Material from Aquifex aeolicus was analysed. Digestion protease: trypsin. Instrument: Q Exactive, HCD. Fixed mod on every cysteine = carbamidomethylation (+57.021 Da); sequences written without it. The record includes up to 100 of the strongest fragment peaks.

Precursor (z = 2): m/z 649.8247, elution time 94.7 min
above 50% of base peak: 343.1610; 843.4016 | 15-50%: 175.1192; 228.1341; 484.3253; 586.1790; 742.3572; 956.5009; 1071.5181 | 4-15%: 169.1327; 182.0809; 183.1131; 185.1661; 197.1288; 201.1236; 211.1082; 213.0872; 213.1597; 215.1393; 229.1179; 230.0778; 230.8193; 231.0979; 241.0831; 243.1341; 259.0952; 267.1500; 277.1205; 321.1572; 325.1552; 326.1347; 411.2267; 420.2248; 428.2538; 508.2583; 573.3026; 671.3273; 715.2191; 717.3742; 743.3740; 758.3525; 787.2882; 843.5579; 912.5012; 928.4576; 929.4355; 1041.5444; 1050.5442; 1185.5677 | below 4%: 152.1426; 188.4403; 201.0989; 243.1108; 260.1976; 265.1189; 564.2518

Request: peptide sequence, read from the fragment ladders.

For the precursor at m/z 649.8247 in charge state 2+, the neutral mass is 1297.635 Da.

Starting from water plus a proton (19.018), the y series reads from the C-terminus:
y1 175.1192: +156.1014 = R
y? 508.2583: +333.1391 = a gap, perhaps F + W
y? 671.3273: +163.0690 = Y
y? 742.3572: +71.0299 = A
y? 843.4016: +101.0444 = T
y? 956.5009: +113.0993 = L/I
y? 1071.5181: +115.0172 = D
y? 1185.5677: +114.0496 = N
MH+ minus the last y ion: 113.07 = L/I

The b-ion series, read from the N-terminus, with a start of 1.007 (one proton):
b2 228.1341: +227.1268 = a gap, perhaps A + R, or L/I + N, or Q + V
b3 343.1610: +115.0269 = D

Sequence with mass gaps: LNDLTAY(333.1391 Da)R. L = Leu or Ile.

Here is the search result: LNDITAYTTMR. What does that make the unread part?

Gap 333.1391 -> TTM (333.136)
The whole peptide comes to 1297.634 Da, against 1297.635 measured.

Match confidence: 99%
Peak assignments: y1 = 175.1192, y4 = 508.2583, y5 = 671.3273, y6 = 742.3572, y7 = 843.4016, y8 = 956.5009, y9 = 1071.5181, y10 = 1185.5677, b2 = 228.1341, b3 = 343.1610, b2-NH3 = 211.1082, b3-H2O = 325.1552, b3-NH3 = 326.1347, int IT-H2O = 197.1288, int DI-CO = 201.1236, int IT = 215.1393, int DI = 229.1179, int ND = 230.0778, int YT = 265.1189